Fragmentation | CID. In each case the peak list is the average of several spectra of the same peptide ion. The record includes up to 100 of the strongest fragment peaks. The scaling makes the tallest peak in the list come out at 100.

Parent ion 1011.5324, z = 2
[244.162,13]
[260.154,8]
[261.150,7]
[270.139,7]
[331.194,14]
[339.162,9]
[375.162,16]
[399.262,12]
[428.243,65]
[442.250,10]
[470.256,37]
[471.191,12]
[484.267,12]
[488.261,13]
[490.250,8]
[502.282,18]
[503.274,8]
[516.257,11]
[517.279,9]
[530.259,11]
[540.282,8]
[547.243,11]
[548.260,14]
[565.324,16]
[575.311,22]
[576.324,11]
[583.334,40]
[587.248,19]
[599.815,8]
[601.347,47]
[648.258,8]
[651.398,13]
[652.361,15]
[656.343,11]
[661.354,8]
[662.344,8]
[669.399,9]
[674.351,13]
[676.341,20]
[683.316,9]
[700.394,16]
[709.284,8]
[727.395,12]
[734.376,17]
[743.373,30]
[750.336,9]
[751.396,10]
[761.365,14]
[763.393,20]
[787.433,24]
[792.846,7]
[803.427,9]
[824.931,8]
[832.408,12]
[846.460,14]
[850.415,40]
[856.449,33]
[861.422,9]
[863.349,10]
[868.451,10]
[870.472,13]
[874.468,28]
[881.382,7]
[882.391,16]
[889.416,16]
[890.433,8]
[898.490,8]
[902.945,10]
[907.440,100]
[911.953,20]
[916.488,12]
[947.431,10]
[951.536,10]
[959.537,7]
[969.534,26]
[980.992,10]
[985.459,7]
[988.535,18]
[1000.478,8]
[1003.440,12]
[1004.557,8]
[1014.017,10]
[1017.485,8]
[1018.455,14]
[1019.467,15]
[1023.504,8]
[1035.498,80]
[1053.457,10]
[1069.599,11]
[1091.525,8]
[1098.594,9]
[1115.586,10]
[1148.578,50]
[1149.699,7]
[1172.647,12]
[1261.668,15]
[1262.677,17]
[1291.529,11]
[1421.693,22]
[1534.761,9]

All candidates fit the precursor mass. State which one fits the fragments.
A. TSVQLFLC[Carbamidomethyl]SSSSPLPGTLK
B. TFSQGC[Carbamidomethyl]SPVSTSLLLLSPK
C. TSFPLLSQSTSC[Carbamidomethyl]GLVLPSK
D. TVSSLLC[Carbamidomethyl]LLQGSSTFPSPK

D, TVSSLLC[Carbamidomethyl]LLQGSSTFPSPK. b and y ions with a match: 1 for A, 3 for B, 3 for C and 18 for D.

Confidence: 0.99
Assigned peaks:
907.44 y9
1035.50 y10
428.24 y4
1148.58 y11
601.35 b6
850.42 y8
583.33 b6-H2O
470.26 b5-H2O
856.45 b8-H2O
743.37 b7-H2O
874.47 b8
969.53 b9-H2O
1421.69 y13
575.31 y5
676.34 y6
763.39 y7
1262.68 y12 isotope
889.42 y9-H2O
1261.67 y12
1019.47 y10-NH3 isotope
331.19 y3
846.46 a8
761.37 b7
1018.46 y10-NH3
488.26 b5
244.16 y2
832.41 y8-H2O
576.32 y5 isotope
1115.59 b10
902.95 y17-NH3²⁺
1534.76 y14
1098.59 b10-NH3
1017.49 y10-H2O
260.15 a3
890.43 y9-NH3
270.14 b3-H2O